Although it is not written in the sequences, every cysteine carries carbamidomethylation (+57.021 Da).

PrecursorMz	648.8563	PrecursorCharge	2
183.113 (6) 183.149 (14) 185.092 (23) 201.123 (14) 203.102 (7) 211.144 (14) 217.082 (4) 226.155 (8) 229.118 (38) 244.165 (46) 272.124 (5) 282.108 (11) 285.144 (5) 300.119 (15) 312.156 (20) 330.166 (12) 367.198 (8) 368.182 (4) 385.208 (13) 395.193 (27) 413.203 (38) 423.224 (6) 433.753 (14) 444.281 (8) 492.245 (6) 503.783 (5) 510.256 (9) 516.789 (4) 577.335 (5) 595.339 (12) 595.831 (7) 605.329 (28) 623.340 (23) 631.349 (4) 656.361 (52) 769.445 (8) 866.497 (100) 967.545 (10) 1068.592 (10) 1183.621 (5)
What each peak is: 244.165 (y2), 444.281 (y4), 656.361 (y6), 769.445 (y7), 866.497 (y8), 433.753 (y8++), 967.545 (y9), 1068.592 (y10), 1183.621 (y11), 229.118 (b2), 330.166 (b3), 226.155 (y2-H2O), 312.156 (b3-H2O), 413.203 (b4-H2O), 510.256 (b5-H2O), 623.340 (b6-H2O), 201.123 (a2), 183.149 (PL-CO internal), 185.092 (TT-H2O internal), 203.102 (TT internal), 211.144 (PL internal), 217.082 (DT internal), 282.108 (PDS-H2O internal), 300.119 (PDS internal), 423.224 (PLPD internal)
Peptide candidates:
- LDTTPLPDSIPK [99%]
Mods: none
Formula: C58H97N13O20
Calculated monoisotopic mass: 1295.6973 Da
Error: +0.6 ppm
Explained intensity: 79%
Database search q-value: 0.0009
Taxon: Chaetomium thermophilum
Precursor neutral mass: 1295.698 Da
Peptide ends: one end was not made by the enzyme

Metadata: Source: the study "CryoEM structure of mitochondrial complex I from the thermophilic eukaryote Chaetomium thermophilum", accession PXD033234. Source organism: Thermochaetoides thermophila. The sample: material: purified mitochondrial complex I. Protease for the digest: trypsin. MS/MS on Orbitrap Fusion Lumos, fragmentation by HCD.